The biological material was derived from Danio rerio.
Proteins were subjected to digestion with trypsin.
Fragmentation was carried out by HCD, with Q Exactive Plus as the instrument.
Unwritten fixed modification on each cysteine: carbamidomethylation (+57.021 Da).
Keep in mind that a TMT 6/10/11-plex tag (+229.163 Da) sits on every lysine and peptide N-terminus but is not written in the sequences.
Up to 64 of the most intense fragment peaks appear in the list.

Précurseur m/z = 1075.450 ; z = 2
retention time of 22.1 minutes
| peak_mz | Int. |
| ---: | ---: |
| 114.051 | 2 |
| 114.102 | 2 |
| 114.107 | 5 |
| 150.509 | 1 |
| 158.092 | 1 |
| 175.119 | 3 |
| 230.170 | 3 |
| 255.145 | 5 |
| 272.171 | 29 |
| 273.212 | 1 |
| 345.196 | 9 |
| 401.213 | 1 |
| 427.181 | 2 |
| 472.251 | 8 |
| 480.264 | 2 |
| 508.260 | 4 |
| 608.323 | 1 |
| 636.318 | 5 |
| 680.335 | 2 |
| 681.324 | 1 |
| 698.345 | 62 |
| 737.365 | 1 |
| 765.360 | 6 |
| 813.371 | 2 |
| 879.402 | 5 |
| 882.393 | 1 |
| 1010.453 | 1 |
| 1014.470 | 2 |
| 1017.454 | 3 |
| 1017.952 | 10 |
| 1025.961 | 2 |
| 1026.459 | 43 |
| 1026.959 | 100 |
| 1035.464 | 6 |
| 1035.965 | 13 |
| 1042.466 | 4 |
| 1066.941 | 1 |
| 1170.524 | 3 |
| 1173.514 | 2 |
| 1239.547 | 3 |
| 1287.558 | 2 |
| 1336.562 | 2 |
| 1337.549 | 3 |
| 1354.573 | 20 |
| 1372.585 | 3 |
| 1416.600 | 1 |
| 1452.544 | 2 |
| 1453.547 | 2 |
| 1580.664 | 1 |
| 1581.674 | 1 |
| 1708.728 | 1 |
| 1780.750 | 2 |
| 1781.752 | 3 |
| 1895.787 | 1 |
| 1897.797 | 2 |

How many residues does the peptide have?
Its length is 15 residues.

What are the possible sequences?
  DYQENYQS(+79.97)DPEAEPR (confident)

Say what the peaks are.
y1 at 175.119, y2 at 272.171, y3 at 401.213, y4 at 472.251, y6 at 698.345, y7 at 813.371, b1 at 345.196, b2 at 508.260, b3 at 636.318, b4 at 765.360, b5 at 879.402, b6 at 1042.466, b7 at 1170.524, b9 at 1452.544, y1-NH3 at 158.092, y2-NH3 at 255.145, y6-H2O at 680.335, y6-NH3 at 681.324, y8-H3PO4 at 882.393, y9-H3PO4 at 1010.453, y10-H3PO4 at 1173.514, y11-H3PO4 at 1287.558, y12-H3PO4 at 1416.600, b8-H3PO4 at 1239.547, b9-H3PO4 at 1354.573, b11-H3PO4 at 1580.664, b13-H3PO4 at 1780.750, a2 at 480.264, a3 at 608.323, a4 at 737.365, a6 at 1014.470, precursor-H3PO4²⁺ at 1026.459, precursor-NH3²⁺ at 1066.941, PEAE internal at 427.181, intact tag at 230.170, precursor-H3PO4²⁺ M+1 at 1026.959, b9 M+1 at 1453.547, b11-H3PO4 M+1 at 1581.674, b13-H3PO4 M+1 at 1781.752

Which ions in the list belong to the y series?
y1, y2, y3, y4, y6 and y7.

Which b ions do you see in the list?
b1, b2, b3, b4, b5, b6, b7 and b9.